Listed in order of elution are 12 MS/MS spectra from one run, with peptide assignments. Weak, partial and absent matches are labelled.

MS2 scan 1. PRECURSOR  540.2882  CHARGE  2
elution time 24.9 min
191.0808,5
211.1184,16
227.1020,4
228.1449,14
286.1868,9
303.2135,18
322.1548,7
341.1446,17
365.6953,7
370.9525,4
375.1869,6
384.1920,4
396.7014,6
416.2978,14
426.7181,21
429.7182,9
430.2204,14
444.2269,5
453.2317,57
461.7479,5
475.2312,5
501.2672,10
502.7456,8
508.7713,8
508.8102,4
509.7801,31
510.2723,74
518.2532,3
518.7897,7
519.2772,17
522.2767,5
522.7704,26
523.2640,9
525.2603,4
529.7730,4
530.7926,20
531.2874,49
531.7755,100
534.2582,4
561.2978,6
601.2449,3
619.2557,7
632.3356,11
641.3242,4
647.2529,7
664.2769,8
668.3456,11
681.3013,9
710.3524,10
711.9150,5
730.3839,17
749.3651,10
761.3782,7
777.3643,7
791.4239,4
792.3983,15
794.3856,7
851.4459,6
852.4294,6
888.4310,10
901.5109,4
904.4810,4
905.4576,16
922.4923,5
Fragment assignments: [(303.2135, "y2"), (416.2978, "y3"), (852.4294, "y6"), (426.7181, "y6²⁺"), (228.1449, "b2"), (664.2769, "b5"), (777.3643, "b6"), (905.4576, "b7"), (453.2317, "b7²⁺"), (286.1868, "y2-NH3"), (211.1184, "b2-NH3"), (647.2529, "b5-NH3"), (888.4310, "b7-NH3"), (444.2269, "b7-H2O²⁺"), (749.3651, "a6"), (531.2874, "p-H2O²⁺"), (531.7755, "p-NH3²⁺")]
Best candidate: ARPWELKR with an aluminium ion in place of three protons (+23.958 Da); the site is not settled
Match confidence: strong
Species: Chaetomium thermophilum | Observed mass: 1078.562 Da

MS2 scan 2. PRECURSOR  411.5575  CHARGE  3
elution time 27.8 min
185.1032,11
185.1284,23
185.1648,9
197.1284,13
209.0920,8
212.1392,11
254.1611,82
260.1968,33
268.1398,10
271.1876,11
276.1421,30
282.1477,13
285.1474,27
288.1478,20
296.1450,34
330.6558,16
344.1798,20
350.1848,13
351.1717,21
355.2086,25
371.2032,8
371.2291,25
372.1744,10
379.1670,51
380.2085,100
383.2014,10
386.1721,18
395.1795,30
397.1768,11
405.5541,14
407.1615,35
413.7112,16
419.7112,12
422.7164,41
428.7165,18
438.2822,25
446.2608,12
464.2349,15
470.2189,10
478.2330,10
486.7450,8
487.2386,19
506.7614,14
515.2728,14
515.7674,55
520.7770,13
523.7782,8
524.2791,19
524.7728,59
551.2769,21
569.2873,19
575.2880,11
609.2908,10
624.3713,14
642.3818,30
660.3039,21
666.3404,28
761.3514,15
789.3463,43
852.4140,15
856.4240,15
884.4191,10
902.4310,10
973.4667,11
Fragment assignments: [(260.1968, "y2"), (446.2608, "y4"), (642.3818, "y6"), (524.7728, "y9²⁺"), (350.1848, "y9³⁺"), (185.1284, "b2"), (438.2822, "b4"), (296.1450, "b5²⁺"), (422.7164, "b8²⁺"), (973.4667, "b9"), (487.2386, "b9²⁺"), (371.2291, "y3-H2O"), (624.3713, "y6-H2O"), (515.7674, "y9-H2O²⁺"), (413.7112, "b8-H2O²⁺"), (478.2330, "b9-H2O²⁺"), (405.5541, "p-H2O³⁺"), (407.1615, "int(PRE[+23.9581])"), (660.3039, "int(PRE[+23.9581]PVG)")]
Best candidate: AIPREPVGEIK and an aluminium ion in place of three protons (+23.958 Da), position not fixed by the fragments
Match confidence: strong
Species: Chaetomium thermophilum | Observed mass: 1231.651 Da

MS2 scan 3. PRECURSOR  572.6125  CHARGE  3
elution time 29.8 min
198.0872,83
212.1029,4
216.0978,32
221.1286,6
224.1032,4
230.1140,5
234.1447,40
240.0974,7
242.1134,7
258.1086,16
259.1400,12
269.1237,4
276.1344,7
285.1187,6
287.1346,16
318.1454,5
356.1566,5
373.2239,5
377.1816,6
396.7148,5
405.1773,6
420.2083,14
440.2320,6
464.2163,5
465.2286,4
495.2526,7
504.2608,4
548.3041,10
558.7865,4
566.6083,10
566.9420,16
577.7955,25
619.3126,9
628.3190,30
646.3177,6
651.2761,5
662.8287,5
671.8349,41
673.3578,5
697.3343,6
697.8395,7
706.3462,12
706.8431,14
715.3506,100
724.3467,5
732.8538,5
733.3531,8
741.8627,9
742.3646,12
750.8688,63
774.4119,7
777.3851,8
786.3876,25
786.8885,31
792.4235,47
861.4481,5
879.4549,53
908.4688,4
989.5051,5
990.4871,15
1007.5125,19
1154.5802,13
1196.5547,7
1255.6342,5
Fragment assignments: [(234.1447, "y2"), (420.2083, "y4"), (548.3041, "y5"), (792.4235, "y7"), (396.7148, "y7²⁺"), (879.4549, "y8"), (440.2320, "y8²⁺"), (1007.5125, "y9"), (504.2608, "y9²⁺"), (1154.5802, "y10"), (577.7955, "y10²⁺"), (1255.6342, "y11"), (628.3190, "y11²⁺"), (671.8349, "y12²⁺"), (715.3506, "y13²⁺"), (750.8688, "y14²⁺"), (786.3876, "y15²⁺"), (216.0978, "b3"), (287.1346, "b4"), (774.4119, "y7-H2O"), (861.4481, "y8-H2O"), (989.5051, "y9-H2O"), (990.4871, "y9-NH3"), (495.2526, "y9-H2O²⁺"), (619.3126, "y11-H2O²⁺"), (662.8287, "y12-H2O²⁺"), (706.3462, "y13-H2O²⁺"), (706.8431, "y13-NH3²⁺"), (741.8627, "y14-H2O²⁺"), (777.3851, "y15-H2O²⁺"), (198.0872, "b3-H2O"), (269.1237, "b4-H2O"), (356.1566, "b5-H2O"), (259.1400, "a4"), (566.6083, "p-H2O³⁺"), (566.9420, "p-NH3³⁺"), (212.1029, "int(SAA-H2O)"), (230.1140, "int(SAA)"), (276.1344, "int(FQ)"), (373.2239, "int(PFK)"), (377.1816, "int(TFQ)"), (464.2163, "int(STFQ)"), (646.3177, "int(PFKGES)"), (742.3646, "y14-H2O²⁺ 13C"), (786.8885, "y15²⁺ 13C")]
Best candidate: GSAASSTFQSPFKGESK
Match confidence: very strong
Elemental formula: C74H114N20O27 | Calculated monoisotopic mass: 1714.8162 Da | Matched intensity: 88% | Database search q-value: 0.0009 | Species: Chaetomium thermophilum | Observed mass: 1714.816 Da | Cleavage: one end was not made by the enzyme | Order taken from the database: G1-S2, P11-F12, G14-E15, S16-K17

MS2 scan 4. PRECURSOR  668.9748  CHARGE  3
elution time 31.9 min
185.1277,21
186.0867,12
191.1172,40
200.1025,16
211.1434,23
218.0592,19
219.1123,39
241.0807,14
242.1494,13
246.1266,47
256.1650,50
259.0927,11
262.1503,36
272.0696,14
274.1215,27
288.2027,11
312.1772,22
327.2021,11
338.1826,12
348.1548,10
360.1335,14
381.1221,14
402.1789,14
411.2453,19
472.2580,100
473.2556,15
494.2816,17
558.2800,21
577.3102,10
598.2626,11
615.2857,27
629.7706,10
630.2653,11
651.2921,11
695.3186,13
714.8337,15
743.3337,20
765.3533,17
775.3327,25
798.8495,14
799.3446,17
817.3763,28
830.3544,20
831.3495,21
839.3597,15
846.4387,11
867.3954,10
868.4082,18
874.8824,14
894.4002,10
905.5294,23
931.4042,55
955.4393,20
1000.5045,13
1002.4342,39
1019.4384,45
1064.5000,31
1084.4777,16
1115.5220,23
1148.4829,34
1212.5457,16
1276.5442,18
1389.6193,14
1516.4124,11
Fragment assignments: [(312.1772, "y2"), (411.2453, "y3"), (558.2800, "y4"), (817.3763, "y6"), (1019.4384, "y8"), (1148.4829, "y9"), (1276.5442, "y10"), (1389.6193, "y11"), (695.3186, "y11²⁺"), (775.3327, "y12²⁺"), (839.3597, "y13²⁺"), (874.8824, "y14²⁺"), (256.1650, "b3"), (327.2021, "b4"), (615.2857, "b6"), (494.2816, "y4-CH4SO"), (868.4082, "y7-CH4SO"), (955.4393, "y8-CH4SO"), (1084.4777, "y9-CH4SO"), (1212.5457, "y10-CH4SO"), (629.7706, "y10-H2O²⁺"), (630.2653, "y10-NH3²⁺"), (743.3337, "y12-CH4SO²⁺"), (830.3544, "y13-H2O²⁺"), (598.2626, "b6-NH3"), (360.1335, "int(AQC[+57.0215])"), (402.1789, "int(QC[+57.0215]L)")]
Best candidate: AALAQC[+57.0215]LQESDC[+57.0215]VM[+15.9949]VHR selected as M+1
Match confidence: very strong
Elemental formula: C80H134N26O28S3 | Calculated monoisotopic mass: 2002.9023 Da | Matched intensity: 40% | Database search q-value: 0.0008 | Species: Chaetomium thermophilum | Observed mass: 2003.903 Da (M+1 peak) | Order taken from the database: A1-L3, S10-D11, C12-V13, H16-R17

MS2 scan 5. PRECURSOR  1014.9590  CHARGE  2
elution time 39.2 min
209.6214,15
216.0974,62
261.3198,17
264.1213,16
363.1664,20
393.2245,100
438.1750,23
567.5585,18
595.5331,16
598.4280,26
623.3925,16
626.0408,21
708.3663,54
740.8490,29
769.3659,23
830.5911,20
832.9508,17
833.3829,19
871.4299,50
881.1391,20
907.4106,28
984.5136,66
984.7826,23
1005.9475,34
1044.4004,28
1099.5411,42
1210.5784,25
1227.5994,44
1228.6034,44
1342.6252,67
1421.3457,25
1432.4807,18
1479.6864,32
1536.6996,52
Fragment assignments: [(393.2245, "y3"), (708.3663, "y6"), (871.4299, "y7"), (984.5136, "y8"), (1099.5411, "y9"), (1227.5994, "y10"), (1342.6252, "y11"), (1479.6864, "y12"), (1536.6996, "y13"), (833.3829, "y14²⁺"), (216.0974, "b2"), (363.1664, "b3"), (1044.4004, "b9"), (1210.5784, "y10-NH3"), (1005.9475, "p-NH3²⁺"), (438.1750, "int(GHDQ)"), (1228.6034, "y10 13C")]
Best candidate: NTFEGHDQDIYSLDFAR selected as M+1
Match confidence: very strong
Elemental formula: C89H126N24O31 | Calculated monoisotopic mass: 2026.9021 Da | Matched intensity: 69% | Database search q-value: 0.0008 | Species: Chaetomium thermophilum | Observed mass: 2027.903 Da (M+1 peak) | Order taken from the database: N1-T2, S12-D14, F15-R17

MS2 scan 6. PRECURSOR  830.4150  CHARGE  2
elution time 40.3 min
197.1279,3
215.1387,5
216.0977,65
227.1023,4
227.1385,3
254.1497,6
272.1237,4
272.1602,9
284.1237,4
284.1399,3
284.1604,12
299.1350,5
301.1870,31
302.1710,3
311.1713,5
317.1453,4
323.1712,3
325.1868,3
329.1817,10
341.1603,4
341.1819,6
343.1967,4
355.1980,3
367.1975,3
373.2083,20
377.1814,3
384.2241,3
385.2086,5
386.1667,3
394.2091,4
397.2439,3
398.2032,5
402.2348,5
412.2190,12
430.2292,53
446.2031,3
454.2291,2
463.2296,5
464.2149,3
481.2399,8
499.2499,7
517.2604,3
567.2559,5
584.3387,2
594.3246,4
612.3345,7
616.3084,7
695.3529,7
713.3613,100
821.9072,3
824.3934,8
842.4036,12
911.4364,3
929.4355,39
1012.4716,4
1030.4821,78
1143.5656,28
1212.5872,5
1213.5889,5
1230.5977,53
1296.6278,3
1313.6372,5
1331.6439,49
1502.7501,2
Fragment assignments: [(373.2083, "y3"), (616.3084, "y5"), (713.3613, "y6"), (842.4036, "y7"), (929.4355, "y8"), (1030.4821, "y9"), (1143.5656, "y10"), (1331.6439, "y12"), (216.0977, "b3"), (329.1817, "b4"), (430.2292, "b5"), (517.2604, "b6"), (1230.5977, "b12"), (355.1980, "y3-H2O"), (695.3529, "y6-H2O"), (824.3934, "y7-H2O"), (1012.4716, "y9-H2O"), (1313.6372, "y12-H2O"), (311.1713, "b4-H2O"), (412.2190, "b5-H2O"), (499.2499, "b6-H2O"), (612.3345, "b7-H2O"), (1212.5872, "b12-H2O"), (301.1870, "a4"), (402.2348, "a5"), (821.9072, "p-NH3²⁺"), (197.1279, "int(LT-H2O)"), (215.1387, "int(LT)"), (227.1023, "int(EP)"), (254.1497, "int(GLT-H2O)"), (272.1602, "int(GLT)"), (284.1237, "int(GPE)"), (284.1399, "int(PW)"), (284.1604, "int(LTS-H2O)"), (302.1710, "int(LTS)"), (341.1603, "int(PWG)"), (343.1967, "int(AGLT)"), (567.2559, "int(PWGPE)"), (1213.5889, "b12-H2O 13C")]
Best candidate: SAGLTSLTSEPWGPEK
Match confidence: very strong
Elemental formula: C73H114N18O26 | Calculated monoisotopic mass: 1658.8152 Da | Matched intensity: 88% | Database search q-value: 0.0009 | Species: Chaetomium thermophilum | Observed mass: 1658.815 Da | Cleavage: one end was not made by the enzyme | Order taken from the database: S1-G3, P14-K16

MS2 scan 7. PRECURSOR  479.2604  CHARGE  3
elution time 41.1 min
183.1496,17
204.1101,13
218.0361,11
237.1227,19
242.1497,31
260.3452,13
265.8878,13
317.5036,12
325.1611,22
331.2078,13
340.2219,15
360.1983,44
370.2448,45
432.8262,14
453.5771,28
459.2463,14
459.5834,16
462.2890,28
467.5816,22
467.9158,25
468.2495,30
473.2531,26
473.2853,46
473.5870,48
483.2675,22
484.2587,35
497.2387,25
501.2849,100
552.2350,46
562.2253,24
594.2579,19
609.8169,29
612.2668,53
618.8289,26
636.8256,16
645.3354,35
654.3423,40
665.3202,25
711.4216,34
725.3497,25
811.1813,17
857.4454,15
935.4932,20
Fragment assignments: [(360.1983, "y3"), (473.2853, "y4"), (612.2668, "y5"), (725.3497, "y6"), (935.4932, "y8"), (468.2495, "y8²⁺"), (618.8289, "y11²⁺"), (654.3423, "y12²⁺"), (370.2448, "b4"), (501.2849, "b5"), (711.4216, "b7"), (594.2579, "y5-H2O"), (459.2463, "y8-H2O²⁺"), (609.8169, "y11-H2O²⁺"), (645.3354, "y12-H2O²⁺"), (483.2675, "b5-H2O"), (484.2587, "b5-NH3"), (473.2531, "p-H2O³⁺"), (473.5870, "p-NH3³⁺"), (242.1497, "int(AAV)")]
Best candidate: KAAVMPLLDLGQR with an aluminium ion in place of three protons (+23.958 Da) (unlocalised)
Match confidence: strong
Species: Chaetomium thermophilum | Observed mass: 1434.759 Da

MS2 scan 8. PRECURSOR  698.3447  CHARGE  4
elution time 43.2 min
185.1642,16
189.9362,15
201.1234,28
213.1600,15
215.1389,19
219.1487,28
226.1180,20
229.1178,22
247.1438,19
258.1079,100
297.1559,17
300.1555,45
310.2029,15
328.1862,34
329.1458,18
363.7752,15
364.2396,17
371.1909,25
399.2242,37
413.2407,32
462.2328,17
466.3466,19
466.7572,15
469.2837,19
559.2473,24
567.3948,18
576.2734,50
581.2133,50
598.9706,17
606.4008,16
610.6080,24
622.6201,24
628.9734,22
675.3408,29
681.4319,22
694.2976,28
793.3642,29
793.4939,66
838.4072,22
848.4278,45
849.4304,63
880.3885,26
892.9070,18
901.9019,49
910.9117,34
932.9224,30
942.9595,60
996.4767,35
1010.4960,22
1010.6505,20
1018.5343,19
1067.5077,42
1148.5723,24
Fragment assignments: [(462.2328, "y4"), (576.2734, "y5"), (675.3408, "y6"), (838.4072, "y7"), (996.4767, "y9"), (1067.5077, "y10"), (942.9595, "y18²⁺"), (628.9734, "y18³⁺"), (258.1079, "b3"), (371.1909, "b4"), (581.2133, "b6"), (694.2976, "b7"), (793.3642, "b8"), (559.2473, "y5-NH3"), (226.1180, "int(PGA)"), (297.1559, "int(PGAA)")]
Best candidate: GAEIADIVLPGAAYTEKAGTYVNTEGR with an aluminium ion in place of three protons (+23.958 Da) (unlocalised)
Match confidence: weak
Observed mass: 2789.350 Da

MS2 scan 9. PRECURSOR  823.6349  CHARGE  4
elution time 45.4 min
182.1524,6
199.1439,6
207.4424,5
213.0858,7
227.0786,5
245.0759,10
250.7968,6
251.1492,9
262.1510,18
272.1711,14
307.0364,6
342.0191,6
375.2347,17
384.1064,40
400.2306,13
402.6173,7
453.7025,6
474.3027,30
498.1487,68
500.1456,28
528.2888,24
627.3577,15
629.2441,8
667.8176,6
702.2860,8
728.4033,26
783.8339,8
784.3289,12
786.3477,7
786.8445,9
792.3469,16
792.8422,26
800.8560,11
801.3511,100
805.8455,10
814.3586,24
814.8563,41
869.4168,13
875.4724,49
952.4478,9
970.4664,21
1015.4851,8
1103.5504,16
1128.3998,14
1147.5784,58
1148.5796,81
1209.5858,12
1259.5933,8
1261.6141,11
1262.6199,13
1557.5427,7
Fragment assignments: [(272.1711, "y2"), (400.2306, "y3"), (528.2888, "y4"), (627.3577, "y5"), (728.4033, "y6"), (875.4724, "y7"), (251.1492, "b2"), (869.4168, "b7"), (970.4664, "b8"), (1209.5858, "b11"), (952.4478, "b8-H2O")]
Best candidate: IHLFDNETPAALDDDSDDESTLFTVQQPR selected as M+2
Match confidence: strong
Elemental formula: C141H213N37O54 | Calculated monoisotopic mass: 3288.5059 Da | Matched intensity: 21% | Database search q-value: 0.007 | Species: Chaetomium thermophilum | Observed mass: 3290.510 Da (M+2 peak) | Order taken from the database: I1-H2, L3-E7, P9-A11, L12-L22, P28-R29

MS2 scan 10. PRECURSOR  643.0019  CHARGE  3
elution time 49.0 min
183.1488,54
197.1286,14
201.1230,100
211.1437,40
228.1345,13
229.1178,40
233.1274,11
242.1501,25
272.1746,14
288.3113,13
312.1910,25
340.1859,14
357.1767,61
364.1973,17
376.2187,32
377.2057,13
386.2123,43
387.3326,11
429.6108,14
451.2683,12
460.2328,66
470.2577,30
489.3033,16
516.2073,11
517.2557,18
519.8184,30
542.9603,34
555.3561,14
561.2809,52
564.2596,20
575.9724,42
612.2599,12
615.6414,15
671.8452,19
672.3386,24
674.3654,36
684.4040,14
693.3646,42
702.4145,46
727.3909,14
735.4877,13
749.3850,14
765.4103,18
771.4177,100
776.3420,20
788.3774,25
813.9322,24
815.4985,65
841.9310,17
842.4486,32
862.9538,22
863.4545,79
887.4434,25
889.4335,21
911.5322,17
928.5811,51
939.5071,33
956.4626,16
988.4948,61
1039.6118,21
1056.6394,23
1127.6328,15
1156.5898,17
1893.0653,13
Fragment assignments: [(460.2328, "y4"), (561.2809, "y5"), (674.3654, "y6"), (771.4177, "y7"), (386.2123, "y7²⁺"), (842.4486, "y8"), (939.5071, "y9"), (470.2577, "y9²⁺"), (201.1230, "b2"), (564.2596, "b5"), (776.3420, "b7"), (988.4948, "b9"), (1156.5898, "b11"), (377.2057, "y7-H2O²⁺"), (312.1910, "int(PLT)")]
Best candidate: SIPLEPDLVPAPLTPGMR plus an aluminium ion in place of three protons (+23.958 Da), site not determined
Match confidence: strong
Species: Chaetomium thermophilum | Observed mass: 1925.984 Da

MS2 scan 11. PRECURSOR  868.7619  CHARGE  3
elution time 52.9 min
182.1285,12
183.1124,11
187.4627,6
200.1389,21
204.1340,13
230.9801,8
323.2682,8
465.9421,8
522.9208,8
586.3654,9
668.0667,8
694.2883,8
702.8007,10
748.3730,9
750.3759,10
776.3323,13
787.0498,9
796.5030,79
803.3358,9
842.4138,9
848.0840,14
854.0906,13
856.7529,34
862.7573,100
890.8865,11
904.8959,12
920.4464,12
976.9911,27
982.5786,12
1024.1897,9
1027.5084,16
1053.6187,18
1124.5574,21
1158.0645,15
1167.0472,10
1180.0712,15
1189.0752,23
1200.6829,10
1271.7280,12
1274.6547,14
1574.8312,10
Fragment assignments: [(586.3654, "y5"), (796.5030, "y7"), (982.5786, "y8"), (1053.6187, "y9"), (1200.6829, "y10"), (1271.7280, "y11"), (748.3730, "y13²⁺"), (920.4464, "y16²⁺"), (976.9911, "y17²⁺"), (1027.5084, "y18²⁺"), (1124.5574, "y20²⁺"), (1189.0752, "y21²⁺"), (702.8007, "b13²⁺"), (776.3323, "b14²⁺"), (904.8959, "b16²⁺"), (1180.0712, "y21-H2O²⁺"), (694.2883, "b13-NH3²⁺"), (803.3358, "b15-NH3²⁺"), (200.1389, "a2"), (862.7573, "p-H2O³⁺")]
Best candidate: QVEGHTIC[+57.0215]ALGEAFAWPIQGLIR with a calcium ion in place of two protons (+37.947 Da) (unlocalised)
Match confidence: strong
Species: Chaetomium thermophilum | Observed mass: 2603.264 Da

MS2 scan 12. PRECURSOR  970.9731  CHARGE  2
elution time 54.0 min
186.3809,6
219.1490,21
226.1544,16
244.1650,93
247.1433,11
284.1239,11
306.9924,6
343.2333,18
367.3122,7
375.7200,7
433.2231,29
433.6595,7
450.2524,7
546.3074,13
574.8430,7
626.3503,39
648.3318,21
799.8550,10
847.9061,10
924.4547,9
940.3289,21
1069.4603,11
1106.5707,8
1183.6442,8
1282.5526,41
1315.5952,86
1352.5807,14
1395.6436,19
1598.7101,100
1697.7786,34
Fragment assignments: [(244.1650, "y2"), (343.2333, "y3"), (626.3503, "y6"), (1282.5526, "y12"), (1395.6436, "y13"), (847.9061, "y15²⁺"), (247.1433, "b2"), (433.2231, "b3"), (546.3074, "b4"), (924.4547, "b8"), (1315.5952, "b11"), (1598.7101, "b14"), (1697.7786, "b15"), (226.1544, "y2-H2O"), (219.1490, "a2"), (284.1239, "int(DPA)")]
Best candidate: FVWLLGADEFDPADVPK and a sodium ion in place of a proton (+21.982 Da), position not fixed by the fragments
Match confidence: strong
Species: Chaetomium thermophilum | Observed mass: 1939.932 Da

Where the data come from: Organism(s): Thermochaetoides thermophila. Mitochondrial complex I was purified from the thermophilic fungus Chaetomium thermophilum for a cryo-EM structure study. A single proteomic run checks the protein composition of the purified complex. Sample conditions: material: purified mitochondrial complex I. Enzyme used for proteolysis: trypsin. These are HCD spectra acquired on Orbitrap Fusion Lumos.